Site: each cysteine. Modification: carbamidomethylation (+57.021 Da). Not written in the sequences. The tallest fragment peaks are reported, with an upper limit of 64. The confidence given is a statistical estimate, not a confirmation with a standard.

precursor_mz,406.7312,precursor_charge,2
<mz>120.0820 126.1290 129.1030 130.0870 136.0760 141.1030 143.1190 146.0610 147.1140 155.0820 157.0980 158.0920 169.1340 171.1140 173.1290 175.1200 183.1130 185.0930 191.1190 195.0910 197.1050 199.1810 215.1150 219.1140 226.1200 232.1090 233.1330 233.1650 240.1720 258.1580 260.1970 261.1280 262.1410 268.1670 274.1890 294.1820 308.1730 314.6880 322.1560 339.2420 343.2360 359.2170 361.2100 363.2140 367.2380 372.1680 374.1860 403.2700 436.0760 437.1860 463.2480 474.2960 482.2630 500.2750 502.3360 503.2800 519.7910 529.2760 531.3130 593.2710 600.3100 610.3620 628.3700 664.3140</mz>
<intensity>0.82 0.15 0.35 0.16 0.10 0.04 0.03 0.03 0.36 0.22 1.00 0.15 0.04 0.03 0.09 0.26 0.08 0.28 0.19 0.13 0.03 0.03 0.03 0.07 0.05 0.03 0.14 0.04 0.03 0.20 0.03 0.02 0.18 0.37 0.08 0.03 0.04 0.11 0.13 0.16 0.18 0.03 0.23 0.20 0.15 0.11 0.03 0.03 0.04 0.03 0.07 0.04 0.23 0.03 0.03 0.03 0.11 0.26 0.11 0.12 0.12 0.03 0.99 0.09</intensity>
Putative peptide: SPPGIVDK - firm
PTMs: none
Monoisotopic mass: 811.4440 Da
Precursor mass error: +4.8 ppm
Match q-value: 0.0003
Neutral mass: 811.448 Da
Residues whose order the peaks leave open: none
Fragment matches: 157.10 [a2] | 628.37 [y6] | 268.17 [PGI internal] | 147.11 [y1] | 129.10 [y1-H2O] | 185.09 [b2] | 361.21 [y3] | 482.26 [PGIVD internal] | 363.21 [y7²⁺] | 262.14 [y2] | 130.09 [y1-NH3] | 367.24 [PGIV internal] | 314.69 [y6²⁺] | 531.31 [y5] | 474.30 [y4] | 610.36 [y6-H2O]

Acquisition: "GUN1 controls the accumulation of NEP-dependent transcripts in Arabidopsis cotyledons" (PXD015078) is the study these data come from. The analysed material came from Arabidopsis thaliana. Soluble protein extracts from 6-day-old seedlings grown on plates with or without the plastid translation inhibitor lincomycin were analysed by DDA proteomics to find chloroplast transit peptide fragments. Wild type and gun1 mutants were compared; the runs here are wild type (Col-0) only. Recorded for this sample: strain: Col-0; genotype: wild type; material: seedlings (cotyledons); treatment: lincomycin; time: 6 days after sowing; extract: soluble protein fraction. Protease: trypsin. The mass spectrometer used for acquisition was Q Exactive.